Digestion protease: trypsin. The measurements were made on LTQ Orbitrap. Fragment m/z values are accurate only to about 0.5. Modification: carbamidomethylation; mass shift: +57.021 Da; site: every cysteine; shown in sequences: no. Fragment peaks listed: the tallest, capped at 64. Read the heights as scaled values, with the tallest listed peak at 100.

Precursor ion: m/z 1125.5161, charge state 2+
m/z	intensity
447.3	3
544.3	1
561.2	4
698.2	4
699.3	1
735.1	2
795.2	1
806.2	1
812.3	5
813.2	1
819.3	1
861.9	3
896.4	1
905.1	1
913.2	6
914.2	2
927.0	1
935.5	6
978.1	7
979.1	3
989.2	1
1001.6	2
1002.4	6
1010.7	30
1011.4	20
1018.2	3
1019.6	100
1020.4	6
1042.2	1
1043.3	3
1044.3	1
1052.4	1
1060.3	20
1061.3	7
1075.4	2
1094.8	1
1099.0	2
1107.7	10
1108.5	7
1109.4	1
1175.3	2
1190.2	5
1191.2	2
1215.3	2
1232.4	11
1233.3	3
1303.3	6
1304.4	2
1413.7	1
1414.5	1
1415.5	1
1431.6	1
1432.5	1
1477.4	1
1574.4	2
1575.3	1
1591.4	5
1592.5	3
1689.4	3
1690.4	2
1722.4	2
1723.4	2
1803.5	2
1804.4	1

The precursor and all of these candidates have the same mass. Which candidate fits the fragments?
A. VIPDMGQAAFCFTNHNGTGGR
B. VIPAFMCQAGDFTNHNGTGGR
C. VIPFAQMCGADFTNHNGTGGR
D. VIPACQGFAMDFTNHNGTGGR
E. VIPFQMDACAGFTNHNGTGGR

B. The b and y ion matches total 11 for A, 21 for B, 15 for C, 13 for D and 10 for E.

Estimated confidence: very high, 99%
Assignments: y5 at 447.3; y6 at 561.2; y7 at 698.2; y7 13C at 699.3; y8 at 812.3; y8 13C at 813.2; y16 2+ at 861.9; y9 at 913.2; y9 13C at 914.2; y17 2+ at 935.5; y19-H2O 2+ or y19-NH3 2+ at 1010.7; b9 at 1018.2; y19 2+ at 1019.6; y10-NH3 at 1043.3; y10-NH3 13C at 1044.3; y10 at 1060.3; y10 13C at 1061.3; b10 at 1075.4; y11 at 1175.3; b11 at 1190.2; b11 13C at 1191.2; y12-NH3 at 1215.3; y12 at 1232.4; y12 13C at 1233.3; y13 at 1303.3; y13 13C at 1304.4; y15-NH3 at 1574.4; y15-NH3 13C at 1575.3; y15 at 1591.4; y15 13C at 1592.5; b15 at 1689.4; b15 13C at 1690.4; y16 at 1722.4; y16 13C at 1723.4; b16 at 1803.5; b16 13C at 1804.4